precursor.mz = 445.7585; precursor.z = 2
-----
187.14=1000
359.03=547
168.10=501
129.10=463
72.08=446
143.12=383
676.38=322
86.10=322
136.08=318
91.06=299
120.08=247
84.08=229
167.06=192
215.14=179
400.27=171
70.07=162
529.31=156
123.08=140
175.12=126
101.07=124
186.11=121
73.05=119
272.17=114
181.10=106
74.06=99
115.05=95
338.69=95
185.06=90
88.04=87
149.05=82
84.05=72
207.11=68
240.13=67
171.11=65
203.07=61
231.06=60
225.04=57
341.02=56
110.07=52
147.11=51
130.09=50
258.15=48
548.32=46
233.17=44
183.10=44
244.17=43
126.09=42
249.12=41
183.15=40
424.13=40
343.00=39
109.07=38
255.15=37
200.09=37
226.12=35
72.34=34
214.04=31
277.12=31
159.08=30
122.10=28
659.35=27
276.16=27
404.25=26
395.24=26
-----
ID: TLFEKPR
Estimated confidence: 99%
Next best: n/a
Mods: none
Molecular formula: C41H67N11O11
Mass error: +0.3 ppm
Matched intensity: 38%
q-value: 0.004
Protein: DNA-directed RNA polymerase subunit beta' (rpoC, A0A0K2G9J9)
Protein positions: 6-12
Measured neutral mass: 889.502 Da
Stretches of unproven order: none
Annotation: {"imm P": 70.07, "a1": 74.06, "imm E-H2O": 84.05, "imm K-NH3": 84.08, "imm L/I": 86.10, "imm F": 120.08, "y1": 175.12, "a2": 187.14, "b2": 215.14, "y2-NH3": 255.15, "y2": 272.17, "y5(2+)": 338.69, "y6(2+)": 395.24, "y3": 400.27, "y4": 529.31, "y5-NH3": 659.35, "y5": 676.38}

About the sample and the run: Taxon: Nitrospira moscoviensis. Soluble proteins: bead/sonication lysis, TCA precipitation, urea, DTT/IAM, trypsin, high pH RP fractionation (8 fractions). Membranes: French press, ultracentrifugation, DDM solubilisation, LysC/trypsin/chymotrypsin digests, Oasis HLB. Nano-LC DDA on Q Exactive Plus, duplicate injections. Sample details: strain: M-1; genome: NZ_CP011801.1; material: cells; medium: NOB mineral salts medium with nitrite; setting: membrane bioreactor, steady state; extract: membrane protein fraction (DDM solubilised). The protein sample was treated with trypsin for digestion.